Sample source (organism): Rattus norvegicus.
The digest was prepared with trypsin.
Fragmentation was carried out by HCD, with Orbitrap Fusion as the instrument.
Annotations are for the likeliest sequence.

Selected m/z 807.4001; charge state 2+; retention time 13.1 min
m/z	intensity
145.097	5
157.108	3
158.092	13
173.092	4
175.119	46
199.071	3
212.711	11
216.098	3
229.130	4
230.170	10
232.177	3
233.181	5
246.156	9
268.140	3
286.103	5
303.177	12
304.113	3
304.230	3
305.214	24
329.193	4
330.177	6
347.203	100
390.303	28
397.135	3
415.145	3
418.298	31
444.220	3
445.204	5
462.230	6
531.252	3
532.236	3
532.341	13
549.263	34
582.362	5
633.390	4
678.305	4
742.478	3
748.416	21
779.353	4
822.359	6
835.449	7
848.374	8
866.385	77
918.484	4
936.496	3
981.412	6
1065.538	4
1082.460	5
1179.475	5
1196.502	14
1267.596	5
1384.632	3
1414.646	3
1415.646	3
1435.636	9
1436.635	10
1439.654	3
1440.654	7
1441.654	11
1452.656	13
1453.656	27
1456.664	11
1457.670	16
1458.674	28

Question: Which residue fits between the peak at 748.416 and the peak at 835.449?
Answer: Observed 87.033, residue mass 87.032, matched to serine (S).

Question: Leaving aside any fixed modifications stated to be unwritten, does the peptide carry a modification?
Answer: Yes, it bears a TMTpro tag on the N-terminus.

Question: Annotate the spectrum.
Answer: 175.119: y1; 246.156: y2; 347.203: y3; 462.230: y4; 549.263: y5; 678.305: y6; 779.353: y7; 866.385: y8; 981.412: y9; 1082.460: y10; 1196.502: y11; 418.298: b1; 532.341: b2; 633.390: b3; 748.416: b4; 835.449: b5; 936.496: b6; 1065.538: b7; 1267.596: b9; 157.108: y1-H2O; 158.092: y1-NH3; 229.130: y2-NH3; 329.193: y3-H2O; 330.177: y3-NH3; 444.220: y4-H2O; 445.204: y4-NH3; 531.252: y5-H2O; 532.236: y5-NH3; 848.374: y8-H2O; 1179.475: y11-NH3; 918.484: b6-H2O; 390.303: a1; 145.097: int(TA-CO); 173.092: int(TA); 216.098: int(NT); 286.103: int(TDS-H2O); 304.113: int(TDS); 305.214: tag ion

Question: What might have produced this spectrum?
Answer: (+304.21)-INTDSTESDTAR
Conf.: confident, 99%
Next best: -